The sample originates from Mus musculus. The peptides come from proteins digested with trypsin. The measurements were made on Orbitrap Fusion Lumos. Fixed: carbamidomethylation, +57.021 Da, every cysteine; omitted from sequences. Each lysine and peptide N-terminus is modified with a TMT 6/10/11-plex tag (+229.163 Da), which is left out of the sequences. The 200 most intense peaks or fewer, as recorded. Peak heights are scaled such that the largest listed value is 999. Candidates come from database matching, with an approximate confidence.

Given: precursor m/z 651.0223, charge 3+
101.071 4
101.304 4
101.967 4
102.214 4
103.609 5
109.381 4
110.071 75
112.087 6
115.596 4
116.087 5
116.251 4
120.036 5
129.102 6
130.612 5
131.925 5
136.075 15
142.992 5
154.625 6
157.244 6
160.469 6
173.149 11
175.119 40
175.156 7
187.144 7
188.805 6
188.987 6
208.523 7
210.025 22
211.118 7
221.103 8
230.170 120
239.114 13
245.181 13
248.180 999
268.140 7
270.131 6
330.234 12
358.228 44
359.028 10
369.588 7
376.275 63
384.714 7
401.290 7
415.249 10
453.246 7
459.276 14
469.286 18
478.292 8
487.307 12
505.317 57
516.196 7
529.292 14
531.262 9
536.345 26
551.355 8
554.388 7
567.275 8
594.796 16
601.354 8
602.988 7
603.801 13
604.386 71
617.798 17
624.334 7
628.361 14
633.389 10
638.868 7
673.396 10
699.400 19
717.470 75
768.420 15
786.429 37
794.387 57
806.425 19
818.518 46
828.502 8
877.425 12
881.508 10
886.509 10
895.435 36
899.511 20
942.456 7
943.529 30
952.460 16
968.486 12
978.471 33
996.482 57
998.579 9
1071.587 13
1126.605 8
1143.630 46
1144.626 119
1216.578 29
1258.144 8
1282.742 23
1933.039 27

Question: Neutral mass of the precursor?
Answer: 1950.045 Da, where the mass equals 3 times (m/z − 1.00728).

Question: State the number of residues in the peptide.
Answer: Its length is 13 residues.

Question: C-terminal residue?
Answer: Lysine [K].

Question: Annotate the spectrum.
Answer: [(230.170, "intact tag"), (110.071, "H immonium"), (717.470, "y4"), (604.386, "y3"), (376.275, "y1"), (996.482, "b7"), (794.387, "b5"), (505.317, "y2"), (818.518, "y5"), (358.228, "b1"), (895.435, "b6"), (978.471, "b7-H2O"), (1216.578, "b9-H2O"), (469.286, "y6-H2O^2"), (617.798, "b9^2"), (136.075, "Y immonium"), (459.276, "b2"), (487.307, "y2-H2O"), (330.234, "a1"), (877.425, "b6-H2O"), (968.486, "a7"), (567.275, "b8^2"), (478.292, "y6^2"), (453.246, "THTL internal"), (101.071, "Q immonium")]

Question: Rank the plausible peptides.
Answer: QTYGDTTHTLVEK
Confidence: 0.99

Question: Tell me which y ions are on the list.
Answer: y1, y2, y3, y4, y5 and y6.

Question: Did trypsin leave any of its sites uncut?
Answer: No missed cleavages.

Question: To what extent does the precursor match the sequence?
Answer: The calculated m/z equals 651.0227; accordingly, the error equals -0.7 ppm.

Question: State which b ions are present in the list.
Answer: b1, b2, b5, b6, b7, b8 and b9.